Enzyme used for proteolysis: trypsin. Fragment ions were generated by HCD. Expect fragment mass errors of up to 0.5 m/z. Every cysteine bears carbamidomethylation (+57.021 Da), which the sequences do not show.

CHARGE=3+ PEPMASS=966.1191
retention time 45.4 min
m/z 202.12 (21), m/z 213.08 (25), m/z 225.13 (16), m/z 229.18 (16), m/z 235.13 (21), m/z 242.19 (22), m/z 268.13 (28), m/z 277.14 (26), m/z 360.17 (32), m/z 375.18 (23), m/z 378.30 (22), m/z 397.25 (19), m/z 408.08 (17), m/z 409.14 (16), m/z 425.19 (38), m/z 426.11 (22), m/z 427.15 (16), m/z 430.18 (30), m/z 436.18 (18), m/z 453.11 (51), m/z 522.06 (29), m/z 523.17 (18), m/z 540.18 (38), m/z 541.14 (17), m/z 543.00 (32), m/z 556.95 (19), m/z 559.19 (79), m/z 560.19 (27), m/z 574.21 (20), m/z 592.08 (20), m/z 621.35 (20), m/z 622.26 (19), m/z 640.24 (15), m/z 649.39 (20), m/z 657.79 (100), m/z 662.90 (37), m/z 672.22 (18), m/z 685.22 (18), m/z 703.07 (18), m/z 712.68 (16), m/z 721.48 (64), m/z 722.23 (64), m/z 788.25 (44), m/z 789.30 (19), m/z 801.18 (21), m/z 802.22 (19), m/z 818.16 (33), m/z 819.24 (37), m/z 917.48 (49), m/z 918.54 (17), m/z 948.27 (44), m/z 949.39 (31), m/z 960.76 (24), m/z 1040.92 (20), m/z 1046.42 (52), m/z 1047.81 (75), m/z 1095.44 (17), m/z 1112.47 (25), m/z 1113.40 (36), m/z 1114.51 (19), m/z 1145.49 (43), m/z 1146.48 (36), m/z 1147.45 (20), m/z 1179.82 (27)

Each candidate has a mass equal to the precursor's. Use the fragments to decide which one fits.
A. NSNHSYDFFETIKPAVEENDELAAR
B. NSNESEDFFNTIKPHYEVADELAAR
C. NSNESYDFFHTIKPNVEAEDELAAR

Result: A, NSNHSYDFFETIKPAVEENDELAAR. Number of matched b and y ions: 17 for A, 4 for B and 9 for C.

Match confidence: very high
Peak identities: 202.12 (b2), 430.18 (y4), 436.18 (b4-NH3), 453.11 (b4), 522.06 (b5-H2O), 540.18 (b5), 541.14 (b5+i), 556.95 (b9²⁺), 559.19 (y5), 560.19 (y5+i), 621.35 (b10²⁺), 657.79 (y12²⁺), 672.22 (b11²⁺), 685.22 (b6-H2O), 703.07 (b6), 721.48 (y13²⁺), 788.25 (y7), 789.30 (y7+i), 801.18 (b7-NH3), 818.16 (b7), 917.48 (y8), 918.54 (y8+i), 948.27 (b8-NH3), 949.39 (b8-NH3+i), 1046.42 (y9), 1095.44 (b9-NH3), 1112.47 (b9 or b19²⁺), 1145.49 (y10), 1146.48 (y10+i)